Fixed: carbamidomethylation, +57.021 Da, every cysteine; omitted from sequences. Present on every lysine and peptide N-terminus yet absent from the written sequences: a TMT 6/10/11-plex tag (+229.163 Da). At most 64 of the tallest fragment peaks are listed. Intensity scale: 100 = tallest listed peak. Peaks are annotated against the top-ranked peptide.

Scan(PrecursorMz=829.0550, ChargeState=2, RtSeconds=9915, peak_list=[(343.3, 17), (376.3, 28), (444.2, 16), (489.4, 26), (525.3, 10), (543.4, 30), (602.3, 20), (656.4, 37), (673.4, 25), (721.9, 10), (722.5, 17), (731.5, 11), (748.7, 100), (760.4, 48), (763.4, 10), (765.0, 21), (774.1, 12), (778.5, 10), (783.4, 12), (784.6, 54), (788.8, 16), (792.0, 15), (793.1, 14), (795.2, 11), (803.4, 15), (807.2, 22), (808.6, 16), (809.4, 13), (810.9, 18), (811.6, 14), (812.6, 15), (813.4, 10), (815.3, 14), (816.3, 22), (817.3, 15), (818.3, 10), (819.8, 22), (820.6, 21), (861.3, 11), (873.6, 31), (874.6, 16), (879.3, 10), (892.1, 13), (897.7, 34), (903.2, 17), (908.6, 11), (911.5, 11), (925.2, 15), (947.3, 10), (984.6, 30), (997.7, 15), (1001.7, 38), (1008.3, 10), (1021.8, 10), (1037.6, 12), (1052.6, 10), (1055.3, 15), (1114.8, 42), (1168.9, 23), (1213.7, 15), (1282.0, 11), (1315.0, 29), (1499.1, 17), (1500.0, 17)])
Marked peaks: 376.3 = y1, 489.4 = y2, 602.3 = y3, 673.4 = y4, 760.4 = y5, 873.6 = y6, 1001.7 = y7, 1114.8 = y8, 1213.7 = y9, 1315.0 = y10, 343.3 = b1, 444.2 = b2, 543.4 = b3, 656.4 = b4, 784.6 = b5, 897.7 = b6, 984.6 = b7, 1168.9 = b9, 1282.0 = b10, 525.3 = b3-H2O, 1037.6 = b8-H2O, 874.6 = y6 M+1
Peptide: ITVLQLSALLK
ID confidence: 99%
Modifications: only the fixed ones | Molecular formula: C72[13C]8H143N15[15N]2O19 | Bond coverage: 10 of 10 | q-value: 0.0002 | Source protein: E3 ubiquitin-protein ligase UBR4 (UBR4, Q5T4S7) | Protein positions: 1921-1931 | Species: Homo sapiens | Measured neutral mass: 1656.095 Da | Order not fixed by the main ion series: none

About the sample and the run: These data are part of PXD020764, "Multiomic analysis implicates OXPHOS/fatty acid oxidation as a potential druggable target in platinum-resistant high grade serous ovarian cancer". Source species: Homo sapiens. Cell lysates digested, acetyl-lysine peptides enriched with an antibody, TMT-10plex labelled with a pooled bridge channel, analysed by LC-MS/MS on an Orbitrap Fusion. Sample conditions: material: cells; health: high grade serous ovarian cancer; extract: acetyl-lysine peptide enrichment (acetylome); multiplexed conditions: cell line pairs (platinum-sensitive and resistant), carboplatin 8 h, 24 h or vehicle, plus bridge channel. Proteins were proteolysed with trypsin. Acquisition details: instrument Orbitrap Fusion, fragmentation CID. Fragment m/z values are accurate only to about 0.5.